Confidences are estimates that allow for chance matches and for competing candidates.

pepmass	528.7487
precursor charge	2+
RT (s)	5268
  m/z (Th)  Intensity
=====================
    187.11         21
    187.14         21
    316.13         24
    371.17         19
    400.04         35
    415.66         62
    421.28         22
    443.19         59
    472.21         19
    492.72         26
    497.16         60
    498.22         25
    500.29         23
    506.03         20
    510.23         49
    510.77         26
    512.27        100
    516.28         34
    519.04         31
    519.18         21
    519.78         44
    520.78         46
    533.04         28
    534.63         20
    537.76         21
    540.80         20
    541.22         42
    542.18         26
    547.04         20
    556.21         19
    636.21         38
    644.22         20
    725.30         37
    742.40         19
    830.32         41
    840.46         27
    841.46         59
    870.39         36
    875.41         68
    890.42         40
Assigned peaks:
516.28 b5
541.22 y4
725.30 y6
875.41 b8
Interpretation: AIFPSPMMY
Posterior probability: 90%
PTMs: none
Molecular formula: C50H73N9O12S2
Calculated mass: 1055.4820 Da
Mass error: +0.8 ppm
Bonds covered: 3 of 8
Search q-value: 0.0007
Source protein: Bifunctional 3'-phosphoadenosine 5'-phosphosulfate synthase 1 (PAPSS1, O43252)
Position in protein: 489-497
Taxon: Homo sapiens
Precursor neutral mass: 1055.483 Da
Residues the ladder does not order: A1-F3, P4-S5, P6-M8

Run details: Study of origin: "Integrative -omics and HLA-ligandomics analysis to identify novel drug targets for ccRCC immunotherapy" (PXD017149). Species sampled: Homo sapiens. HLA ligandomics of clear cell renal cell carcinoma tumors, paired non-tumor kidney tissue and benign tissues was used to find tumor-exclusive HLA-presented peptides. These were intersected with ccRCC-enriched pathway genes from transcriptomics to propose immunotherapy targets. Recorded for this sample: material: tumor tissue; clinical group: clear cell renal cell carcinoma; extract: HLA class I peptides (W6/32 immunoprecipitation). Proteolytic digestion was not part of the sample preparation. Instrument: LTQ Orbitrap (fragmentation by CID).